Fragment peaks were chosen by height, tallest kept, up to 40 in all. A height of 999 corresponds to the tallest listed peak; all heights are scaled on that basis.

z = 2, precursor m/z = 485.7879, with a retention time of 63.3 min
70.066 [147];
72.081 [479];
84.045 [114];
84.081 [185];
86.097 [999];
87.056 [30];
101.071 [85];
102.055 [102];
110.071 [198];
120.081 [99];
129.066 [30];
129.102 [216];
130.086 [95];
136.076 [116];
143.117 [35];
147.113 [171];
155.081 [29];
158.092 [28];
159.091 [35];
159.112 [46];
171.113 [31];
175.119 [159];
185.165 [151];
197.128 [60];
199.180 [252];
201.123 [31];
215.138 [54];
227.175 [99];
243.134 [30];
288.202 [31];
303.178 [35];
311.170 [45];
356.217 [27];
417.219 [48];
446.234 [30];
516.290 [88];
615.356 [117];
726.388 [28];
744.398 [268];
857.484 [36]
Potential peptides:
#1 LLEVVNQR | 0.99
PTMs: none
Molecular formula: C42H75N13O13
Monoisotopic mass: 969.5607 Da
Mass error: +0.5 ppm
Matched intensity: 63%
Bonds covered: 7 of 7
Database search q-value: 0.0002
Protein's organism: Mus musculus
Neutral mass: 969.561 Da
Explained peaks: 72.08 -> V immonium | 84.05 -> E-H2O immonium | 86.10 -> L/I immonium | 87.06 -> N immonium | 101.07 -> Q immonium | 102.06 -> E immonium | 158.09 -> y1-NH3 | 175.12 -> y1 | 199.18 -> a2 | 215.14 -> internal LE-CO | 227.18 -> b2 | 243.13 -> internal LE | 303.18 -> y2 | 356.22 -> b3 | 417.22 -> y3 | 516.29 -> y4 | 615.36 -> y5 | 726.39 -> y6-H2O | 744.40 -> y6 | 857.48 -> y7

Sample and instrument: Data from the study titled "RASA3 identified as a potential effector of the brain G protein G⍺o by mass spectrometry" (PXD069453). The material is from Mus musculus. Conditions of this sample: material: whole brain lysate immunoprecipitate; treatment: anti-Gαo IP, GDP; dose: 100 µM nucleotide; extract: gel plug in-gel tryptic digest. The sample was digested using trypsin. Mass spectrometer used: Q Exactive Plus.